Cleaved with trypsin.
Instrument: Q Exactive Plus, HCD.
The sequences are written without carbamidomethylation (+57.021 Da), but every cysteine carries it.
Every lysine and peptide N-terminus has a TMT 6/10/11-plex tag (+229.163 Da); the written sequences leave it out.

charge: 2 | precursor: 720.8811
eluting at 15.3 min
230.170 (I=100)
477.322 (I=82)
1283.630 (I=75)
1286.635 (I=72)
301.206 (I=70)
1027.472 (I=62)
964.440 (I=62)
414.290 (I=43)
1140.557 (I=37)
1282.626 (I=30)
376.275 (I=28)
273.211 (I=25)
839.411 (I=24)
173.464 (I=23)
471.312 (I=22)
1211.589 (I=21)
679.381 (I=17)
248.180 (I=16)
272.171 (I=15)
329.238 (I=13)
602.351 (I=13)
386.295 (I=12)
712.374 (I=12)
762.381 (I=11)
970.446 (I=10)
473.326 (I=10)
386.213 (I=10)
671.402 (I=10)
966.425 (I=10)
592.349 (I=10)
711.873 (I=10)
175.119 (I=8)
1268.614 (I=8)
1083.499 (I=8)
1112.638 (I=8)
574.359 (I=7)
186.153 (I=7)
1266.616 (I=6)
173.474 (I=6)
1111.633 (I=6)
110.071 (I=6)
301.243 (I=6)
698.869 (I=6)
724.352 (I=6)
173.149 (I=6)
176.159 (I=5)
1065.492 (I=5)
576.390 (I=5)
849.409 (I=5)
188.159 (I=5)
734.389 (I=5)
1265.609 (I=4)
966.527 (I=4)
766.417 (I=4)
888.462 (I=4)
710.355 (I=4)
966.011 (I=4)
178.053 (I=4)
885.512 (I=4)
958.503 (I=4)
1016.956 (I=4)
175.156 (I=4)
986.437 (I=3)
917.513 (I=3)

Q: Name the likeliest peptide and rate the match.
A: AIGMCSDTK 0.99

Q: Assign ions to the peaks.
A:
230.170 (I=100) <whole tag>
477.322 (I=82) <y2+>
1283.630 (I=75) <unknown>
1286.635 (I=72) <unknown>
301.206 (I=70) <b1+>
1027.472 (I=62) <y7+>
964.440 (I=62) <b7+>
414.290 (I=43) <b2+>
1140.557 (I=37) <y8+>
1282.626 (I=30) <unknown>
376.275 (I=28) <y1+>
273.211 (I=25) <a1+>
839.411 (I=24) <y5+>
173.464 (I=23) <unknown>
471.312 (I=22) <b3+>
1211.589 (I=21) <unknown>
679.381 (I=17) <y4+>
248.180 (I=16) <unknown>
272.171 (I=15) <unknown>
329.238 (I=13) <unknown>
602.351 (I=13) <b4+>
386.295 (I=12) <a2+>
712.374 (I=12) <p-NH3++>
762.381 (I=11) <b5+>
970.446 (I=10) <y6+>
473.326 (I=10) <unknown>
386.213 (I=10) <unknown>
671.402 (I=10) <unknown>
966.425 (I=10) <unknown>
592.349 (I=10) <y3+>
711.873 (I=10) <p-H2O++>
175.119 (I=8) <unknown>
1268.614 (I=8) <unknown>
1083.499 (I=8) <unknown>
1112.638 (I=8) <unknown>
574.359 (I=7) <a4+>
186.153 (I=7) <unknown>
1266.616 (I=6) <unknown>
173.474 (I=6) <unknown>
1111.633 (I=6) <unknown>
110.071 (I=6) <unknown>
301.243 (I=6) <unknown>
698.869 (I=6) <unknown>
724.352 (I=6) <unknown>
173.149 (I=6) <unknown>
176.159 (I=5) <unknown>
1065.492 (I=5) <b8+>
576.390 (I=5) <unknown>
849.409 (I=5) <b6+>
188.159 (I=5) <unknown>
734.389 (I=5) <a5+>
1265.609 (I=4) <unknown>
966.527 (I=4) <unknown>
766.417 (I=4) <unknown>
888.462 (I=4) <unknown>
710.355 (I=4) <unknown>
966.011 (I=4) <unknown>
178.053 (I=4) <unknown>
885.512 (I=4) <unknown>
958.503 (I=4) <unknown>
1016.956 (I=4) <unknown>
175.156 (I=4) <unknown>
986.437 (I=3) <unknown>
917.513 (I=3) <unknown>

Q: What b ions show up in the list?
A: b1, b2, b3, b4, b5, b6, b7 and b8.

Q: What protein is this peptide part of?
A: COX assembly mitochondrial protein (CTHT_0053920, G0SBK6, Chaetomium thermophilum), residues 32 to 40.

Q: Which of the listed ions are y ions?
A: y1, y2, y3, y4, y5, y6, y7 and y8.

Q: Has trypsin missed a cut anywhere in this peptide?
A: It has none.